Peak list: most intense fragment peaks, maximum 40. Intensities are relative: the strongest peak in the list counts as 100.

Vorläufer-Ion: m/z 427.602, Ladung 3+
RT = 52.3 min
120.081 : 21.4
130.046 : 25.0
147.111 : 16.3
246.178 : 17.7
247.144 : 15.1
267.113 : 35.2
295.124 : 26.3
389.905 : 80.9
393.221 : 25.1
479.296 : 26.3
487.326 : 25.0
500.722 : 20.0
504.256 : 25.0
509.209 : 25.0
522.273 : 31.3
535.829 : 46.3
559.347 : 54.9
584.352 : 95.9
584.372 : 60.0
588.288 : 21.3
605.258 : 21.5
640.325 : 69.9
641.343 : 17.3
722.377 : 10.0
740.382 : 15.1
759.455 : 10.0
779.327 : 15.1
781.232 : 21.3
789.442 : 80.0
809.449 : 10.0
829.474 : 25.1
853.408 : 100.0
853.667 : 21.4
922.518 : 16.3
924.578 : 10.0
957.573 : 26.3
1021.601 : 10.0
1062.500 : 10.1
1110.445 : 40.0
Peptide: LPIKDQVQIVK
Assignment confidence: high
Other contenders: -
Formula: C59H105N15O16; Share of listed intensity explained: 31%; Backbone bonds with an ion: 8 of 10; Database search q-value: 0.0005; Measured neutral mass: 1279.784 Da
Matched peaks: y1 (147.111) | y2 (246.178) | y4 (487.326) | y7 (829.474) | y8 (957.573) | y8++ (479.296) | y9++ (535.829) | y10++ (584.352) | y10+++ (389.905) | b8 (922.518)

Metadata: This one is from Fasciola hepatica. Experimental condition: material: extracellular vesicles from excretory-secretory products; time: adult stage, 5 h culture; extract: gravity flow dialysis isolation. The enzyme used for digestion was trypsin.